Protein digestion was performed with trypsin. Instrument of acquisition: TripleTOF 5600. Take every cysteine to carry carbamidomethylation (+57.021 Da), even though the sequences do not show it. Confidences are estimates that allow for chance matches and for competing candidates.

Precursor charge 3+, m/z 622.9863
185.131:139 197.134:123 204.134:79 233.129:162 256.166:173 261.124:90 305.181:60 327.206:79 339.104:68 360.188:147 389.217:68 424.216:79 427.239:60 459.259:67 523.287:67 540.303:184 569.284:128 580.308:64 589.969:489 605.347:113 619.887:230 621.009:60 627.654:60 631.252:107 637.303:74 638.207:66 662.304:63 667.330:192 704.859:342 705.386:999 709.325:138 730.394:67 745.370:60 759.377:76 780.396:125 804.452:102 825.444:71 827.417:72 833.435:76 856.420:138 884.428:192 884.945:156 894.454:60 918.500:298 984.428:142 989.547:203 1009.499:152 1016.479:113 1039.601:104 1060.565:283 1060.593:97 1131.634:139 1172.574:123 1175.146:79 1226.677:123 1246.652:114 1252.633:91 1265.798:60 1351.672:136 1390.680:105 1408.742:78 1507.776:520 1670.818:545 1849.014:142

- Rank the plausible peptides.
  VPYVGVDKDNLSQFTGK 99%

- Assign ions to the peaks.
  m/z 197.134: b(2)
m/z 204.134: y(2)
m/z 256.166: internal VGV
m/z 305.181: y(3)
m/z 360.188: b(3)
m/z 459.259: b(4)
m/z 569.284: y(10)++
m/z 580.308: y(5)
m/z 589.969: y(16)+++
m/z 667.330: y(6)
m/z 704.859: y(13)++
m/z 730.394: b(7)
m/z 745.370: y(14)-H2O++
m/z 780.396: y(7)
m/z 827.417: y(15)-NH3++
m/z 884.428: y(16)++
m/z 894.454: y(8)
m/z 1009.499: y(9)
m/z 1252.633: y(11)
m/z 1351.672: y(12)
m/z 1390.680: y(13)-H2O
m/z 1408.742: y(13)
m/z 1507.776: y(14)
m/z 1670.818: y(15)